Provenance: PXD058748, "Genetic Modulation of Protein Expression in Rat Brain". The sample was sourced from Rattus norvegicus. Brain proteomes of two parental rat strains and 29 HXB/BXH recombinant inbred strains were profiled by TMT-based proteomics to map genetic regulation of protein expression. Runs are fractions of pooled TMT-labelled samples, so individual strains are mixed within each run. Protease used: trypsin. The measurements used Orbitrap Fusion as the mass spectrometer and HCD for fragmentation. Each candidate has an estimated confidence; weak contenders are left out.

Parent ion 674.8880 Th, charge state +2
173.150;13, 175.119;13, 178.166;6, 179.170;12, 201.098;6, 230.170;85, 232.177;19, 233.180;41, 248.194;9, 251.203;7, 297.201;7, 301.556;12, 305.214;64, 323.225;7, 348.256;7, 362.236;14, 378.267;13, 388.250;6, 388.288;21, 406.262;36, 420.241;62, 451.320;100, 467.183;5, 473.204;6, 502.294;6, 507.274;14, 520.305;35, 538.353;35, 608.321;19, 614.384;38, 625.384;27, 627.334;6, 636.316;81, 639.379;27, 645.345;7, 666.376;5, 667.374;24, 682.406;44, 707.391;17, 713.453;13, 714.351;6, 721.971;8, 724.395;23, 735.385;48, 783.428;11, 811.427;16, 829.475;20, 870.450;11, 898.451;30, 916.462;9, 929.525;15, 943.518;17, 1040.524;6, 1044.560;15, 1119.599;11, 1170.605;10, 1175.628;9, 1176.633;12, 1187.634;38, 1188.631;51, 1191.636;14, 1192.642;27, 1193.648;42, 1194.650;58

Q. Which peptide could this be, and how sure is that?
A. (+304.21)-TNFGSSK(+304.21), 0.99

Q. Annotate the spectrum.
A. 305.21 tag ion, 378.27 a1, 406.26 b1, 451.32 y1, 502.29 b2-18, 520.31 b2, 538.35 y2, 625.38 y3, 639.38 a3, 666.38 parent-17^2+, 667.37 b3, 682.41 y4, 724.40 b4, 783.43 a5, 811.43 b5, 829.48 y5, 943.52 y6

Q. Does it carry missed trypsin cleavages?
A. No.